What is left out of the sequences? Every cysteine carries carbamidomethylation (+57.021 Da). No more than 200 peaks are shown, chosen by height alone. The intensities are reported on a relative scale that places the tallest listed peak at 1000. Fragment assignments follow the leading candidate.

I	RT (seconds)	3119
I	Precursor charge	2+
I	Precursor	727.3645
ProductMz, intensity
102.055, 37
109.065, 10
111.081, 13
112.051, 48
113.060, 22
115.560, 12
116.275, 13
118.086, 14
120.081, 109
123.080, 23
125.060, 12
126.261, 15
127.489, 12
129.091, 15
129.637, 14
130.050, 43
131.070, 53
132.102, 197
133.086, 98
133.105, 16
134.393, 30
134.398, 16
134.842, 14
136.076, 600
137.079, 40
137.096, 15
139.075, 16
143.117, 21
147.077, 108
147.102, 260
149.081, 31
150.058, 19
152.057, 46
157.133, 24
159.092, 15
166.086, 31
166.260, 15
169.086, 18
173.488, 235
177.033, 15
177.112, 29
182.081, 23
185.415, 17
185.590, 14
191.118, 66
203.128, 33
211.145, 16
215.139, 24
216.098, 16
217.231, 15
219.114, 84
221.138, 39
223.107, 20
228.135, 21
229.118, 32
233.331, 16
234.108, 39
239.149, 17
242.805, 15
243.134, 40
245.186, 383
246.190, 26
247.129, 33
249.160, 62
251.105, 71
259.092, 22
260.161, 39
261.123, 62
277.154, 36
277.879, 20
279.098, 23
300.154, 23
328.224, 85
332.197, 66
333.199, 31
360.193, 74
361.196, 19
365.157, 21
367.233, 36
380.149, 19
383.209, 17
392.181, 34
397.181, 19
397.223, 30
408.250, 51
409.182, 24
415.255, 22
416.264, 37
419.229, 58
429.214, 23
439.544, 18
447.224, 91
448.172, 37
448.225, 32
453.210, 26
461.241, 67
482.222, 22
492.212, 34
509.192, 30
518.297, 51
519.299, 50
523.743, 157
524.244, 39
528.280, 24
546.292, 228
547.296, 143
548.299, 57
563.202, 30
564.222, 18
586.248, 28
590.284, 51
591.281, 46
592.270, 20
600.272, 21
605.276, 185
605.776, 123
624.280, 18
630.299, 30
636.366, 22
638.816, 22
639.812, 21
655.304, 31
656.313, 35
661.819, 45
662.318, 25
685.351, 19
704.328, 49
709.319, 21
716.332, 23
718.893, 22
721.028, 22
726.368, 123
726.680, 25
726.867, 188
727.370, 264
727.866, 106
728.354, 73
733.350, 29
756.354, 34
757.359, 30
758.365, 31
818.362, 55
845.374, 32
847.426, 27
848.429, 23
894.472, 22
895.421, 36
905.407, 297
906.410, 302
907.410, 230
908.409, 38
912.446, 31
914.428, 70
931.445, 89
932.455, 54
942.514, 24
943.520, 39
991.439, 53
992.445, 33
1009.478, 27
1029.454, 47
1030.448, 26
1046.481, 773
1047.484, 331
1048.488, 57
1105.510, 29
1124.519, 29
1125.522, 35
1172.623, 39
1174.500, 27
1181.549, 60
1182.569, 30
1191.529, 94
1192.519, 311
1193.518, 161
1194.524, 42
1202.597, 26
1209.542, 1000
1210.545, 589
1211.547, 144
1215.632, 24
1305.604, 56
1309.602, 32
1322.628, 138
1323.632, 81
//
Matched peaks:
132.10 → y1 +I
245.19 → y2 +I
408.25 → y3 +Y
636.37 → y5 +LD
219.11 → b2 +AF
332.20 → b3 +L
461.24 → b4 +E
590.28 → b5 +E
704.33 → b6 +N
818.36 → b7 +N
931.45 → b8 +L
1046.48 → b9 +D
1209.54 → b10 +Y
1322.63 → b11 +I
847.43 → y7-NH3
1105.51 → y9-NH3
914.43 → b8-NH3
1029.45 → b9-NH3
1191.53 → b10-H2O
1192.52 → b10-NH3
1305.60 → b11-NH3
191.12 → a2
1181.55 → a10
727.37 → precursor^2
215.14 → int(LE-CO)
228.14 → int(NL)
229.12 → int(LD)
243.13 → int(LE)
249.16 → int(YI-CO)
251.11 → int(DY-CO)
259.09 → int(EE)
277.15 → int(YI)
279.10 → int(DY)
392.18 → int(LDY)
102.06 → imm(E)
120.08 → imm(F)
136.08 → imm(Y)
133.11 → y1 iso1
137.08 → imm(Y) iso1
246.19 → y2 iso1
333.20 → b3 iso1
727.87 → precursor^2 iso1
848.43 → y7-NH3 iso1
932.46 → b8 iso1
1047.48 → b9 iso1
1048.49 → b9 iso2
1193.52 → b10-NH3 iso1
1194.52 → b10-NH3 iso2
1210.55 → b10 iso1
1211.55 → b10 iso2
1323.63 → b11 iso1
Ranked matches:
1. AFLEENNLDYII: 0.99
Mods: none; Elemental formula: C67H100N14O22; Matched intensity: 53%; From protein: Serine/threonine-protein phosphatase 5 (PPP5C, P53041); Species: Homo sapiens; Precursor neutral mass: 1452.714 Da; Order not shown by the fragments: A1-F2

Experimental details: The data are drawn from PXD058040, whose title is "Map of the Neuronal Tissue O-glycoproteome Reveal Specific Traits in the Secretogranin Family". Sample species: Homo sapiens. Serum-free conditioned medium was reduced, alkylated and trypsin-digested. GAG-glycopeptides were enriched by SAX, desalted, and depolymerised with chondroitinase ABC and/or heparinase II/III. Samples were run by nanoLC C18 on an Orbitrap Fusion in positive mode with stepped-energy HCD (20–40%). Experimental condition: strain: SH-SY5Y; material: conditioned culture medium (secretome); genotype: wild type; medium: serum-free RPMI. The proteins had been digested by trypsin. Instrument = Orbitrap Fusion; fragmentation = HCD.